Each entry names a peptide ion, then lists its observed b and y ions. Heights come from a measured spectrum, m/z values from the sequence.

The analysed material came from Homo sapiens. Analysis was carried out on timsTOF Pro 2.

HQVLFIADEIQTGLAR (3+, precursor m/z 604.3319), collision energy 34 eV
645.368,100 [y6] 517.309,70 [y5] 625.346,50 [b5] 478.277,41 [b4] 365.193,36 [b3]
809.467,22 [b7] 359.240,22 [y3] 738.430,22 [b6] 266.125,20 [b2] 758.452,17 [y7]
246.156,16 [y2] 1053.536,15 [b9] 1073.559,14 [y10] 416.262,13 [y4] 1166.620,13 [b10]
887.495,11 [y8] 924.494,11 [b8] 444.251,7 [y8^2] 1002.521,6 [y9]

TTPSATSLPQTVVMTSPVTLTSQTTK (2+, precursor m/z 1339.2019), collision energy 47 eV
248.160,100 [y2] 759.388,94 [b8] 477.267,66 [y4] 1162.631,57 [y11] 1075.599,43 [y10]

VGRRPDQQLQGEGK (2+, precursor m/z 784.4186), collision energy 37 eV
809.438,100 [b7] 681.379,79 [b6] 1099.538,79 [y10] 759.400,73 [y7] 1255.639,68 [y11]
887.458,63 [y8] 631.341,60 [y6] 469.299,51 [b4]

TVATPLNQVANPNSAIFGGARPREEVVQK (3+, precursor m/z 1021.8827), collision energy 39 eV
373.208,100 [b4] 1120.101,83 [y21^2] 663.368,74 [y12^2] 978.026,71 [y18^2] 1070.567,69 [y20^2]
1109.595,62 [b11] 1184.130,60 [y22^2] 1241.151,60 [y23^2] 470.261,57 [b5] 924.515,53 [b9]
583.345,48 [b6] 1346.220,43 [y25^2] 697.388,33 [b7]

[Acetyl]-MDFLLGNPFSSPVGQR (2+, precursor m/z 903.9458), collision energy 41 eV
436.154,100 [b3] 549.238,90 [b4] 974.505,66 [y9] 556.320,54 [y5] 662.322,51 [b5]
360.199,49 [y3] 719.343,44 [b6] 1145.570,42 [y11] 459.267,35 [y4] 1088.548,33 [y10]
730.384,30 [y7] 930.439,26 [b8] 289.085,22 [b2] 643.352,6 [y6] 1258.654,6 [y12]

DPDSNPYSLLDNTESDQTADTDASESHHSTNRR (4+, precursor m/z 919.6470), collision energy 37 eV
789.305,100 [b7] 1217.532,67 [b11] 892.899,60 [y16^2] 1057.958,59 [y19^2] 1014.442,55 [y18^2]
842.375,54 [y15^2] 749.343,52 [y13^2] 876.337,50 [b8] 956.928,37 [y17^2] 529.189,32 [b5]
1122.479,31 [y20^2] 328.114,19 [b3] 989.421,7 [b9]

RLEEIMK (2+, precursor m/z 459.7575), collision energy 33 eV
528.278,100 [b4] 641.362,28 [b5] 278.153,22 [y2] 399.235,22 [b3] 270.192,19 [b2]
772.402,10 [b6]

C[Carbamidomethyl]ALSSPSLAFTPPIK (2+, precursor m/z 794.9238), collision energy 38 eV
454.302,100 [y4] 432.191,99 [b4] 555.350,85 [y5] 345.159,76 [b3] 886.540,75 [y8]
816.392,68 [b8] 773.456,58 [y7] 1135.545,58 [b11] 1157.656,57 [y11] 357.250,54 [y3]
1357.773,52 [y13] 887.429,48 [b9] 702.419,46 [y6] 1244.688,45 [y12] 519.223,36 [b5]
1070.625,32 [y10] 703.308,21 [b7]

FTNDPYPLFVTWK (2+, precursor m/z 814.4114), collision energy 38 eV
249.123,100 [b2] 363.166,72 [b3] 890.513,70 [y7] 478.193,67 [b4] 738.309,63 [b6]
533.308,56 [y4] 1150.630,54 [y9] 434.240,52 [y3] 1095.515,46 [b9] 333.192,44 [y2]
680.377,35 [y5] 575.246,24 [b5] 1053.577,24 [y8] 1379.699,24 [y11] 1265.656,16 [y10]